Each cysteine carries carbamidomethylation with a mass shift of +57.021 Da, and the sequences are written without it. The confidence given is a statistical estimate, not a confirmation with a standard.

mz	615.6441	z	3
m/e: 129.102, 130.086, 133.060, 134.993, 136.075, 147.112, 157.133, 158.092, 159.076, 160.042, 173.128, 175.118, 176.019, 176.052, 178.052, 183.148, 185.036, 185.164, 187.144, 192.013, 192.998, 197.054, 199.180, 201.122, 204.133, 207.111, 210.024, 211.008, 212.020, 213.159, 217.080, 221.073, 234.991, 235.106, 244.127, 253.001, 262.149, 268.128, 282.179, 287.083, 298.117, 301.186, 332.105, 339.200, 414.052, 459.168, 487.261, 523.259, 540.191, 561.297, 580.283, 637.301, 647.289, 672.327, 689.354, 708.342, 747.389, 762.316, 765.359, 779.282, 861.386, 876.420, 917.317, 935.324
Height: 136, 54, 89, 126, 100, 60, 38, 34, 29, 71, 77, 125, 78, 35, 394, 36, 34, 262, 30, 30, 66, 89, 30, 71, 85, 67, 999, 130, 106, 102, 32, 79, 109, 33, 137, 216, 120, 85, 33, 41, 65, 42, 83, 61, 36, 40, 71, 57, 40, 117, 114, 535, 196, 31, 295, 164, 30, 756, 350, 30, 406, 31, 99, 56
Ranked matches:
  LVSLSEQNLVDCSRPQ 90%
Chemical formula: C76H129N23O28S
Calculated monoisotopic mass: 1843.9098 Da
Error: +0.4 ppm
Explained intensity: 24%
Backbone bonds with an ion: 6 of 15
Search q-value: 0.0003
Protein match: Cathepsin L2 (CTSV, O60911)
Protein positions: 158-173
Taxon: Homo sapiens
Precursor neutral mass: 1843.910 Da
Interpreted peaks: y(2) +PQ 244.127; y(4) +SR 487.261; y(5) +C 647.289; y(6) +D 762.316; y(7) +V 861.386; b(2) +LV 213.159; b(3)-H2O 282.179; a(2) 185.164

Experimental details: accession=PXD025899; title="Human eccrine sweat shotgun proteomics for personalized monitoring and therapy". Biological source: Homo sapiens. Sample details: material: eccrine sweat; clinical group: healthy. The enzyme used for digestion was trypsin. Acquisition instrument: Q Exactive Plus. The peak lists were processed by MaxQuant, which moves fragments of known charge to their 1+ m/z.